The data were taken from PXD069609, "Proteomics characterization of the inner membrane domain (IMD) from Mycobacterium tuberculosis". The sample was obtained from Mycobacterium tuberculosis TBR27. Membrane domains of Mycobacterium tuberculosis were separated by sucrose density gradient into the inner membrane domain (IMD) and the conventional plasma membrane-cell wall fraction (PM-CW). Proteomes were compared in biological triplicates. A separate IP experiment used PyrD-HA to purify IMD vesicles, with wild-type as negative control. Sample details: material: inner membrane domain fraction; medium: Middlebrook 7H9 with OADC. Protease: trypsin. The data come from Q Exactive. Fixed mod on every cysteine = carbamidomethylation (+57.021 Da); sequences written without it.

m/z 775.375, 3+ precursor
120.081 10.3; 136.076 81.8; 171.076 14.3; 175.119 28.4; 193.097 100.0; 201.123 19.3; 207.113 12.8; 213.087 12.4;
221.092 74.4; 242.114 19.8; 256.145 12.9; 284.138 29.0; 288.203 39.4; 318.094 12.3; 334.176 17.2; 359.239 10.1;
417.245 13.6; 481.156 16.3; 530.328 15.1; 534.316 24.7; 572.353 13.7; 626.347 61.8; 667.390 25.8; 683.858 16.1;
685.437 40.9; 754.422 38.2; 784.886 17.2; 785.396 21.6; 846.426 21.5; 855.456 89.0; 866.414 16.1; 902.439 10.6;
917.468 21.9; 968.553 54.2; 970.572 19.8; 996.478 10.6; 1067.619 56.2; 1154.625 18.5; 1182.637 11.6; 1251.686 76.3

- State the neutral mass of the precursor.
  (m/z − 1.00728) × 3 = 2323.103 Da.

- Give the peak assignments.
  175.119: y1; 288.203: y2; 417.245: y3; 530.328: y4; 667.390: y5; 754.422: y6; 968.553: y8; 1154.625: y9; 1251.686: y10; 626.347: y10^2; 683.858: y11^2; 784.886: y13^2; 866.414: y14^2; 221.092: b2; 334.176: b3; 193.097: a2; 201.123: int. LS; 213.087: int. DP; 256.145: int. PW-CO; 284.138: int. PW; 318.094: int. SDD; 481.156: int. YSDD; 136.076: immonium Y; 785.396: y13^2 M+1

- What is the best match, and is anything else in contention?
  GYLSTAYSDDPWLTSHLELR, very strong, 99%
Probable second peptide in the scan: DQDKDGVGSAGIDPDGILNVALR (3+), giving 359.239: y3; 572.353: y5; 685.437: y6; 970.572: y9; 1067.619: y10; 1182.637: y11